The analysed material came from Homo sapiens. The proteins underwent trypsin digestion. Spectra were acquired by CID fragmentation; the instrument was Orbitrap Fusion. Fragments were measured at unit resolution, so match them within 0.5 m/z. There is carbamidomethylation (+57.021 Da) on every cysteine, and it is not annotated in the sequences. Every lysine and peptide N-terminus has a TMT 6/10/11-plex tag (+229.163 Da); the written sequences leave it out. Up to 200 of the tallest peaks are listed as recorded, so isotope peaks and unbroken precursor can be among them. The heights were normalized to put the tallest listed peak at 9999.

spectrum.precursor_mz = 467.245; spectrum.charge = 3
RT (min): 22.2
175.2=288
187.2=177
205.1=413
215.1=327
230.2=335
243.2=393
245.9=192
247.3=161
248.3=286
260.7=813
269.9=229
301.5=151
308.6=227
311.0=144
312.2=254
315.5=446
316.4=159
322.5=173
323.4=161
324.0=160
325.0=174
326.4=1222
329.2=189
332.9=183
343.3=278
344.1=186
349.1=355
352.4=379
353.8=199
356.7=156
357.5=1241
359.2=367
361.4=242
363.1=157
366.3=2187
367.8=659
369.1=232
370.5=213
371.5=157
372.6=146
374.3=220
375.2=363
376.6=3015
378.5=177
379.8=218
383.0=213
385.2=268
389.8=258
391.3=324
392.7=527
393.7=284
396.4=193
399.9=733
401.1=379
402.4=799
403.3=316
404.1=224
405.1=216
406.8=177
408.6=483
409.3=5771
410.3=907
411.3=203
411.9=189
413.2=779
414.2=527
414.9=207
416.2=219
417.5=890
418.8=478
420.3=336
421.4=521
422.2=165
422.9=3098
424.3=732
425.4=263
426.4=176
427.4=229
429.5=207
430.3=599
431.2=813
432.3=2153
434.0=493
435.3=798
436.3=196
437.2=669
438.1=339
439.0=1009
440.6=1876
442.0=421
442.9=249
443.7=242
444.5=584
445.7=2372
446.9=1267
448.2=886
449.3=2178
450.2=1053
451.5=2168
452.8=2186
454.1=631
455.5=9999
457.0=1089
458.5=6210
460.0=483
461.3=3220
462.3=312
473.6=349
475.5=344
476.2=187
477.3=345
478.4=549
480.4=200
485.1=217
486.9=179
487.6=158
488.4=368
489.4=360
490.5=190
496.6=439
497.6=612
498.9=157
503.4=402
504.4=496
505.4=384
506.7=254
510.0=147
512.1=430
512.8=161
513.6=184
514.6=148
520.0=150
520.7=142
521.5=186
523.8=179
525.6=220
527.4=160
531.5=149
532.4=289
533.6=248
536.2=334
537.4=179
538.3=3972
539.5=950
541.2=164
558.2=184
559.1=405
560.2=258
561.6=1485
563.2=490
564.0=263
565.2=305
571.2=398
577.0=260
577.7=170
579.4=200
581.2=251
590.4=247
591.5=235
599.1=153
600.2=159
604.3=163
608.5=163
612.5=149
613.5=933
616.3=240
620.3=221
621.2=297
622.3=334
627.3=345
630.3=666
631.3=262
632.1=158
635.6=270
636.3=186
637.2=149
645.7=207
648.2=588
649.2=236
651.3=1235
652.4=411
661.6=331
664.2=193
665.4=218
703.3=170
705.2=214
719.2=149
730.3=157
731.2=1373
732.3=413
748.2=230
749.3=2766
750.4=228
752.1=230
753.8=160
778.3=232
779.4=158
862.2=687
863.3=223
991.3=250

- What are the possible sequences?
  EAMSTIEPHR (99%)

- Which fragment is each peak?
  312.2 y2, 326.4 y5++, 359.2 b1, 366.3 b5-H2O++, 376.6 y6++, 409.3 y3, 410.3 y3 isotope, 422.9 b6-H2O++, 430.3 b2, 461.3 precursor-H2O+++, 538.3 y4, 539.5 y4 isotope, 613.5 b9++, 648.2 b4, 649.2 b4 isotope, 651.3 y5, 652.4 y5 isotope, 749.3 b5, 750.4 b5 isotope